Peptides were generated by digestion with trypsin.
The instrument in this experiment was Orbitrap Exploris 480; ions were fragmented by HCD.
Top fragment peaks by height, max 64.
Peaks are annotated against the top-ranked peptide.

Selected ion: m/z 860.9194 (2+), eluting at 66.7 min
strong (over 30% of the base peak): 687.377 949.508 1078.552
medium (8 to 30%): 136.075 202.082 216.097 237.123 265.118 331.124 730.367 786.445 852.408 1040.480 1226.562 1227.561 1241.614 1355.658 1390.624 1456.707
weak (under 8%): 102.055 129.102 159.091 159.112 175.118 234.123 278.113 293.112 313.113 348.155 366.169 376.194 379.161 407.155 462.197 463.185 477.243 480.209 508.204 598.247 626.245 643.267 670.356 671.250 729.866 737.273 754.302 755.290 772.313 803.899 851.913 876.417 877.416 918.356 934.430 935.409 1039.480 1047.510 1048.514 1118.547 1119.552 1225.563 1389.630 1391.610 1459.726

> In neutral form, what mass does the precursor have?
From (m/z − 1.00728) × 2 we get 1719.824 Da.

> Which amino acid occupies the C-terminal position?
R, that is, arginine.

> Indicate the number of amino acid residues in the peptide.
14 residues.

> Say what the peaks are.
y6 687.38, y9 1078.55, y8 949.51, a2 237.12, y7 786.45, b2 265.12, y10 1241.61, b10-NH3 1227.56, int(SN) 202.08, b10-H2O 1226.56, y12 1456.71, y11 1355.66, immonium Y 136.08, int(TN) 216.10, b5 643.27, y1 175.12, y4 477.24, int(YTN) 379.16, immonium E 102.06, b4-H2O 462.20, b6-NH3 755.29, b6-H2O 754.30, b5-NH3 626.25, y3 376.19, b3 366.17, b4 480.21, b4-NH3 463.19, int(TNYE) 508.20, y6-NH3 670.36, b3-H2O 348.16, int(NY) 278.11, precursor-H2O 2+ 851.91, int(YE) 293.11, int(NYE) 407.16, b7-NH3 918.36, b6 772.31

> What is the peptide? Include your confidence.
TYTNYEYVPLTSNR (prob. 90%)

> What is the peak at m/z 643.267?
mz=643.267; ion=b5; description=the first 5 residues (TYTNY), charge 1+

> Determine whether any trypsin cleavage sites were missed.
No site was missed.